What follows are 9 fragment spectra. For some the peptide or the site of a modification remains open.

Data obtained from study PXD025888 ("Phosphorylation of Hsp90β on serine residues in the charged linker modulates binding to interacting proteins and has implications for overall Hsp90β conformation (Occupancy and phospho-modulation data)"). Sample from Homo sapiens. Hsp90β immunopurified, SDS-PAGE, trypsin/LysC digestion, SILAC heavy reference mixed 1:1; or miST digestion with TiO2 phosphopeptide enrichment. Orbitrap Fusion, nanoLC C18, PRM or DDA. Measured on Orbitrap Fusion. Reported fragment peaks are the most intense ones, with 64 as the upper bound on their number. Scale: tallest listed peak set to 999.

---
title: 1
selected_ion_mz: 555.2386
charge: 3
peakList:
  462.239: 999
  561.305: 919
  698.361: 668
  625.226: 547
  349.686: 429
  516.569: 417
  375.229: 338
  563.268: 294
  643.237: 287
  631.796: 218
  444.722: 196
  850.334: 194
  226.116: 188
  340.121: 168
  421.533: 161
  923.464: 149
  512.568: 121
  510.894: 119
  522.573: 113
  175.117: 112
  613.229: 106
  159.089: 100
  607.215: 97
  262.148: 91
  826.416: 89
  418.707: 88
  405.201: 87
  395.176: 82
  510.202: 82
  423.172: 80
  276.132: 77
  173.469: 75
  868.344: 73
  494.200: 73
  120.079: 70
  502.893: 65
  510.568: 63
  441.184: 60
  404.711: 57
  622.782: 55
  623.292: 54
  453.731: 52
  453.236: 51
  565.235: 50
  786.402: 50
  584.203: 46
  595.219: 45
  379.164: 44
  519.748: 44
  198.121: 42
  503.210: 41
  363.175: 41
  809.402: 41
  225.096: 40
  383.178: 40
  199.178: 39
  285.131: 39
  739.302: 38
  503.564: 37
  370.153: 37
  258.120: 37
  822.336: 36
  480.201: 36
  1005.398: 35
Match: S[Phospho]SFHSDPQHWLSR (60%) / SS[Phospho]FHSDPQHWLSR (35%)
The peaks do not settle the modification site.
Annotated peaks (first sequence): [(175.117, "y1"), (262.148, "y2"), (375.229, "y3"), (561.305, "y4"), (698.361, "y5"), (349.686, "y5++"), (826.416, "y6"), (923.464, "y7"), (462.239, "y7++"), (519.748, "y8++"), (563.268, "y9++"), (631.796, "y10++"), (421.533, "y10+++"), (404.711, "y6-H2O++"), (405.201, "y6-NH3++"), (453.236, "y7-H2O++"), (453.731, "y7-NH3++"), (441.184, "b4-H3PO4"), (643.237, "b6-H3PO4"), (868.344, "b8-H3PO4"), (1005.398, "b9-H3PO4"), (503.210, "b9-H3PO4++"), (522.573, "precursor-H3PO4+++"), (198.121, "internal PQ-CO"), (225.096, "internal HS"), (226.116, "internal PQ"), (285.131, "internal FH"), (340.121, "internal HSD"), (363.175, "internal PQH"), (120.079, "imm(F)"), (159.089, "imm(W)")]

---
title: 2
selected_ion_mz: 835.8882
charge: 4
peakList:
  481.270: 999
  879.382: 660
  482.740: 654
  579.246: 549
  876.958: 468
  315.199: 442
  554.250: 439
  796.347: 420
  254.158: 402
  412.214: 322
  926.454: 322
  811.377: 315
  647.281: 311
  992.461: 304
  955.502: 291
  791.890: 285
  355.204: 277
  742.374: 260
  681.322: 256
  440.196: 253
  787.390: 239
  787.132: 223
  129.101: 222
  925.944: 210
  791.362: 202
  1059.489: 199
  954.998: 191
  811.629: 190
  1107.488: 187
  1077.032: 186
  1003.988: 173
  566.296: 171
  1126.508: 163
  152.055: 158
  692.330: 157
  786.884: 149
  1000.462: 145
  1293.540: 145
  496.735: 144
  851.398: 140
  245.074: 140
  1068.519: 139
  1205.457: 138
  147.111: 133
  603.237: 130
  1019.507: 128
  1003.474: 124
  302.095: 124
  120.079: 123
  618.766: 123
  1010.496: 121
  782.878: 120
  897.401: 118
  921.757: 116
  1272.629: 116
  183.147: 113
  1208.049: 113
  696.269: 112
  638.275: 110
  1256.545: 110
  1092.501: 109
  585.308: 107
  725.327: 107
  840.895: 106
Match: RPTPNDDT[Phospho]LDEGVGLVHSNIATEHIPS[Phospho]PAK (98%)
Calculated mass: 3339.5174 Da; Residues the ladder does not order: R1-P2, P4-N5, T8-D10, G14-L15, H17-A21, T22-E23, P26-S27, P28-A29
Annotated peaks: [(147.111, "y1"), (315.199, "y3"), (579.246, "y5"), (692.330, "y6"), (1059.489, "y9"), (791.362, "y14++"), (840.895, "y15++"), (925.944, "y17++"), (1003.988, "y19++"), (1068.519, "y20++"), (254.158, "b2"), (355.204, "b3"), (566.296, "b5"), (681.322, "b6"), (796.347, "b7"), (1205.457, "b10"), (603.237, "b10++"), (696.269, "b12++"), (1256.545, "b23++"), (129.101, "y1-H2O"), (481.270, "y5-H3PO4"), (742.374, "y14-H3PO4++"), (876.958, "y17-H3PO4++"), (954.998, "y19-H3PO4++"), (1077.032, "y21-H3PO4++"), (879.382, "b8-H3PO4"), (440.196, "b8-H3PO4++"), (496.735, "b9-H3PO4++"), (1107.488, "b10-H3PO4"), (554.250, "b10-H3PO4++"), (618.766, "b11-H3PO4++"), (1293.540, "b12-H3PO4"), (647.281, "b12-H3PO4++"), (725.327, "b14-H3PO4++"), (1000.462, "b19-H3PO4++"), (811.377, "precursor-H3PO4++++"), (245.074, "internal DE"), (302.095, "internal DEG"), (811.629, "precursor-H3PO4++++ iso1"), (926.454, "y17++ iso1"), (955.502, "y19-H3PO4++ iso1")]

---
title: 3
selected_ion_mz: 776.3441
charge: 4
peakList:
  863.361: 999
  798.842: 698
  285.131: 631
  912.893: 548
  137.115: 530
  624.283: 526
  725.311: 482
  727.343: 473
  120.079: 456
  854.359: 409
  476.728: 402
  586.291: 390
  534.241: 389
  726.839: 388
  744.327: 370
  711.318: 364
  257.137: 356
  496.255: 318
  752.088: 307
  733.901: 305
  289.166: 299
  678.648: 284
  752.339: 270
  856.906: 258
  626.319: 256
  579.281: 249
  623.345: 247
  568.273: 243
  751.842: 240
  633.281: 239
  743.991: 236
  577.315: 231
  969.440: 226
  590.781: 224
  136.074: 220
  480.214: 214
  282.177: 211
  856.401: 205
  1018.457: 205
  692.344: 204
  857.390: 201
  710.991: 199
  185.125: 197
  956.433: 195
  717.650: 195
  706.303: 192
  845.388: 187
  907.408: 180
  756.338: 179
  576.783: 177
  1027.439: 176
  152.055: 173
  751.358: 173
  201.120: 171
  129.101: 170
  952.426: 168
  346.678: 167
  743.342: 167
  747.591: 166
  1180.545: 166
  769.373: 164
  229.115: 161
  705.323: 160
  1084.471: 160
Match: HFSTLK[Label:13C(6)15N(2)]DDDLVEFS[Phospho]DLESEDDER[Label:13C(6)15N(4)]PR[Label:13C(6)15N(4)] (50%) / HFSTLK[Label:13C(6)15N(2)]DDDLVEFSDLES[Phospho]EDDER[Label:13C(6)15N(4)]PR[Label:13C(6)15N(4)] (50%)
The peaks do not settle the modification site.
Annotated peaks (first sequence): [(185.125, "y1"), (282.177, "y2"), (577.315, "y4"), (289.166, "y4++"), (692.344, "y5"), (346.678, "y5++"), (633.281, "y10++"), (285.131, "b2"), (586.291, "b5"), (476.728, "b8++"), (534.241, "b9++"), (1180.545, "b10"), (590.781, "b10++"), (624.283, "y10-H2O++"), (725.311, "y12-H3PO4++"), (798.842, "y13-H3PO4++"), (863.361, "y14-H3PO4++"), (912.893, "y15-H3PO4++"), (969.440, "y16-H3PO4++"), (1084.471, "y18-H3PO4++"), (568.273, "b5-H2O"), (769.373, "b13-H2O++"), (257.137, "a2"), (751.842, "precursor-H3PO4++++"), (201.120, "internal DL-CO"), (229.115, "internal DL"), (120.079, "imm(F)"), (752.088, "precursor-H3PO4++++ iso1"), (752.339, "precursor-H3PO4++++ iso2")]

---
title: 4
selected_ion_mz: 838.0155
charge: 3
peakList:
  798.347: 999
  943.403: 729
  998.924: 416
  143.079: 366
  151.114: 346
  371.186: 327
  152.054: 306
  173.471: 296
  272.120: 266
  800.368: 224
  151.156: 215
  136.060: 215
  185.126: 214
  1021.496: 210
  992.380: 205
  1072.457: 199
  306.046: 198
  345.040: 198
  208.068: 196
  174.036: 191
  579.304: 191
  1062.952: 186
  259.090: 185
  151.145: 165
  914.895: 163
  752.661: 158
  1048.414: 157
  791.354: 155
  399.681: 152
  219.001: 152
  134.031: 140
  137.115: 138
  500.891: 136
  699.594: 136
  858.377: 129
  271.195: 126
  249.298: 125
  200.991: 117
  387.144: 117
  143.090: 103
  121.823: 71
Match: no peptide assigned

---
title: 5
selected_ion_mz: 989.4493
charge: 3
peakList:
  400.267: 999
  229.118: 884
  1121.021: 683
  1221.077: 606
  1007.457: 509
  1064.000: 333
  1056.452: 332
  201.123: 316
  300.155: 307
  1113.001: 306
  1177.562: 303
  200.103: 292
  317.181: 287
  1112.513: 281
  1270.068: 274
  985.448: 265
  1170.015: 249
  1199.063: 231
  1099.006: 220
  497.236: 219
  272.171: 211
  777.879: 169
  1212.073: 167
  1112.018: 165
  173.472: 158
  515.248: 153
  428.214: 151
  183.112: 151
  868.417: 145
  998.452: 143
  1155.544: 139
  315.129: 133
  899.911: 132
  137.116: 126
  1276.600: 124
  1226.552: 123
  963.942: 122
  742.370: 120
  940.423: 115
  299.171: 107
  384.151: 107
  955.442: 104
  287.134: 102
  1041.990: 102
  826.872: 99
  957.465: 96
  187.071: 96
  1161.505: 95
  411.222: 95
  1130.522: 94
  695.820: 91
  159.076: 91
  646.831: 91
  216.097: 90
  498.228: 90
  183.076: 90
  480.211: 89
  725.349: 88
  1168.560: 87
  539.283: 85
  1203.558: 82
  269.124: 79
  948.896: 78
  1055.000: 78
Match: LDAQSLNLSQEDFDRYMSGQTS[Phospho]PRK (90%)
Calculated mass: 2965.3277 Da; Residues the ladder does not order: L1-D2, S9-Q10, E11-D12, F13-D14, R15-M17, S18-S22, P23-K25
Annotated peaks: [(400.267, "y3"), (940.423, "y8"), (695.820, "y11++"), (826.872, "y13++"), (948.896, "y15++"), (1056.452, "y17++"), (1113.001, "y18++"), (1170.015, "y19++"), (1226.552, "y20++"), (1270.068, "y21++"), (229.118, "b2"), (300.155, "b3"), (428.214, "b4"), (515.248, "b5"), (742.370, "b7"), (646.831, "y11-H3PO4++"), (777.879, "y13-H3PO4++"), (899.911, "y15-H3PO4++"), (963.942, "y16-H3PO4++"), (1007.457, "y17-H3PO4++"), (1064.000, "y18-H3PO4++"), (1121.021, "y19-H3PO4++"), (1161.505, "y19-NH3++"), (1177.562, "y20-H3PO4++"), (1221.077, "y21-H3PO4++"), (497.236, "b5-H2O"), (498.228, "b5-NH3"), (725.349, "b7-NH3"), (201.123, "a2"), (159.076, "internal DA-CO"), (187.071, "internal DA"), (200.103, "internal AQ"), (216.097, "internal QS"), (269.124, "internal AQS-H2O"), (287.134, "internal AQS"), (315.129, "internal DAQ")]

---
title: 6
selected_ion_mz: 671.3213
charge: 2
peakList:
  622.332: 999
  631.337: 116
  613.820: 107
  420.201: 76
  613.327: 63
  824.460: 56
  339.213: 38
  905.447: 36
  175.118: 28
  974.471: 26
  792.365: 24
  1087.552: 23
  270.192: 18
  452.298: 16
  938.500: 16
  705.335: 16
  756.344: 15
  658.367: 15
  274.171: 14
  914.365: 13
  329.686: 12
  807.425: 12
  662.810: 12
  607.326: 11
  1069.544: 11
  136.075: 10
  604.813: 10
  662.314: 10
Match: RIS[Phospho]LSGLDNMR (99%)
Calculated mass: 1340.6272 Da; Residues the ladder does not order: R1-I2, G6-D8, N9-M10
Annotated peaks: [(175.118, "y1"), (420.201, "y3"), (705.335, "y6"), (792.365, "y7"), (905.447, "y8"), (270.192, "b2"), (974.471, "y9-H3PO4"), (1087.552, "y10-H3PO4"), (339.213, "b3-H3PO4"), (452.298, "b4-H3PO4"), (824.460, "b8-H3PO4"), (938.500, "b9-H3PO4"), (1069.544, "b10-H3PO4"), (622.332, "precursor-H3PO4++"), (662.314, "precursor-H2O++"), (662.810, "precursor-NH3++")]

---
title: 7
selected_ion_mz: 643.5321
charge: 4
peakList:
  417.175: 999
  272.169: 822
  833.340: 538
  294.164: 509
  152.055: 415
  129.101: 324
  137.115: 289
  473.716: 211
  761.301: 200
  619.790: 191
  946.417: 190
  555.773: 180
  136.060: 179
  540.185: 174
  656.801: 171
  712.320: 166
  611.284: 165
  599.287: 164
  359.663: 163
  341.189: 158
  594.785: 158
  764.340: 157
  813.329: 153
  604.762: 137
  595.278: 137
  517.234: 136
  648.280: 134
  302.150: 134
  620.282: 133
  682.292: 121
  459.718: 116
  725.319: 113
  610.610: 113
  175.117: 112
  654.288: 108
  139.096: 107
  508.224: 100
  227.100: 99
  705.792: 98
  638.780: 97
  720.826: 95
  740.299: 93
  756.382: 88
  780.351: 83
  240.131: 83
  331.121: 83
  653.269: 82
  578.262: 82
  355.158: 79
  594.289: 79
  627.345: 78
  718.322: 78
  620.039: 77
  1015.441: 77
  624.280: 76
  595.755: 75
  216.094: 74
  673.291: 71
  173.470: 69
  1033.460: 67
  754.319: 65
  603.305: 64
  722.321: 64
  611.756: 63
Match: RHPPDDDLSQDSPEQEASKS[Phospho]PR (95%)
Calculated mass: 2570.1035 Da; Residues the ladder does not order: R1-H2, P3-D5, P13-E16, S18-S20
Annotated peaks: [(175.117, "y1"), (272.169, "y2"), (654.288, "y5"), (725.319, "y6"), (604.762, "y10++"), (648.280, "y11++"), (705.792, "y12++"), (813.329, "y14++"), (294.164, "b2"), (302.150, "b5++"), (718.322, "b6"), (359.663, "b6++"), (833.340, "b7"), (417.175, "b7++"), (946.417, "b8"), (473.716, "b8++"), (1033.460, "b9"), (517.234, "b9++"), (638.780, "b11++"), (682.292, "b12++"), (341.189, "y3-H3PO4"), (627.345, "y6-H3PO4"), (756.382, "y7-H3PO4"), (555.773, "y10-H3PO4++"), (595.755, "y10-H2O++"), (599.287, "y11-H3PO4++"), (656.801, "y12-H3PO4++"), (720.826, "y13-H3PO4++"), (761.301, "y13-NH3++"), (764.340, "y14-H3PO4++"), (1015.441, "b9-H2O"), (508.224, "b9-H2O++"), (673.291, "b12-H2O++"), (216.094, "internal SQ"), (227.100, "internal PE"), (331.121, "internal SQD"), (355.158, "internal PEQ"), (540.185, "internal PPDDD"), (653.269, "internal PPDDDL")]

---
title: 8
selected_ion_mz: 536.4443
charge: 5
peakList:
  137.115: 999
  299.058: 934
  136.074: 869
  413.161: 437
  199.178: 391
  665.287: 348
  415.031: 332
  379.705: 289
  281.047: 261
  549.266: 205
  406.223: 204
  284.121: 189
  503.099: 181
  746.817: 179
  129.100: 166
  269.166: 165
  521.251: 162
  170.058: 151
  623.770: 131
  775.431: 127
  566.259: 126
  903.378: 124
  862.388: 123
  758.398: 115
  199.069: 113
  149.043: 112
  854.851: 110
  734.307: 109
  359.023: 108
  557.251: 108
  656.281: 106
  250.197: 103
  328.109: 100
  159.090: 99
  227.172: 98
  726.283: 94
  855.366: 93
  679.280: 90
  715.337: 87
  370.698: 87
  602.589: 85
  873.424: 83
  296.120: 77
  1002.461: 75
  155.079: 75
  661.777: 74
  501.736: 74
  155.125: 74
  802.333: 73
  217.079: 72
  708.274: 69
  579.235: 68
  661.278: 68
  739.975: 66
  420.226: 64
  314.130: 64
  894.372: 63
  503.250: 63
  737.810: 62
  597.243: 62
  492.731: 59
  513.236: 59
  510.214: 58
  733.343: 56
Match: LLK[Label:13C(6)15N(2)]PGEEPSEYT[Phospho]DEEDTK[Label:13C(6)15N(2)]DHNK[Label:13C(6)15N(2)] (90%) / LLK[Label:13C(6)15N(2)]PGEEPS[Phospho]EYTDEEDTK[Label:13C(6)15N(2)]DHNK[Label:13C(6)15N(2)] (5%)
The peaks do not settle the modification site.
Calculated mass: 2677.1858 Da; Residues the ladder does not order: K3-E7, P8-T12, T17-K18
Annotated peaks (first sequence): [(155.125, "y1"), (269.166, "y2"), (406.223, "y3"), (521.251, "y4"), (758.398, "y6"), (379.705, "y6++"), (873.424, "y7"), (1002.461, "y8"), (501.736, "y8++"), (566.259, "y9++"), (623.770, "y10++"), (227.172, "b2"), (775.431, "b7"), (903.378, "b15++"), (137.115, "y1-H2O"), (370.698, "y6-H2O++"), (492.731, "y8-H2O++"), (557.251, "y9-H2O++"), (665.287, "y11-H3PO4++"), (746.817, "y12-H3PO4++"), (854.851, "y14-H3PO4++"), (894.372, "b15-H2O++"), (199.178, "a2"), (284.121, "internal PGE"), (296.120, "internal EPS-H2O"), (314.130, "internal EPS"), (413.161, "internal PGEE"), (420.226, "internal K[Label:13C(6)15N(2)]PGE"), (510.214, "internal PGEEP"), (597.243, "internal PGEEPS"), (136.074, "imm(Y)"), (855.366, "y14-H3PO4++ iso1")]

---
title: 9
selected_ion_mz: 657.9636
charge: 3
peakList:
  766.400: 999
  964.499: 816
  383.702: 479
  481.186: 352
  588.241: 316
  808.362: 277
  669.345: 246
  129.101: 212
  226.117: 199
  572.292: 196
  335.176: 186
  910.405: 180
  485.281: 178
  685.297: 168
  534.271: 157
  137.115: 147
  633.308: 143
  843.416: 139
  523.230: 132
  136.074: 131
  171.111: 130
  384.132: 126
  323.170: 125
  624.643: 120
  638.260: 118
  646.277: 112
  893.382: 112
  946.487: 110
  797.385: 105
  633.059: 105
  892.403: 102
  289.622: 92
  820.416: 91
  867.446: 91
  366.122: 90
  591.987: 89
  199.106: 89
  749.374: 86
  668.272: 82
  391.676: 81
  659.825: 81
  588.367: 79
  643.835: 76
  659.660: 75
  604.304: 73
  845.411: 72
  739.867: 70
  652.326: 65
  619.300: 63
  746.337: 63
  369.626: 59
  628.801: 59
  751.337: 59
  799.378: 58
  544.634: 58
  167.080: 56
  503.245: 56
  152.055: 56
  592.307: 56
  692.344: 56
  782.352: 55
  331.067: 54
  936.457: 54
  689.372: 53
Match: YS[Phospho]PSNGPPQPTPPPHYR (85%) / YSPS[Phospho]NGPPQPTPPPHYR (15%)
The peaks do not settle the modification site.
Calculated mass: 1970.8676 Da; Residues the ladder does not order: Y1-S2, P3-G6, P7-Q9, P14-R17
Annotated peaks (first sequence): [(572.292, "y4"), (669.345, "y5"), (335.176, "y5++"), (766.400, "y6"), (383.702, "y6++"), (867.446, "y7"), (964.499, "y8"), (643.835, "y11++"), (331.067, "b2"), (749.374, "y6-NH3"), (946.487, "y8-H2O"), (588.241, "b6-H3PO4"), (685.297, "b7-H3PO4"), (782.352, "b8-H3PO4"), (910.405, "b9-H3PO4"), (171.111, "internal PT-CO"), (199.106, "internal PT"), (226.117, "internal PQ"), (323.170, "internal PPQ"), (136.074, "imm(Y)")]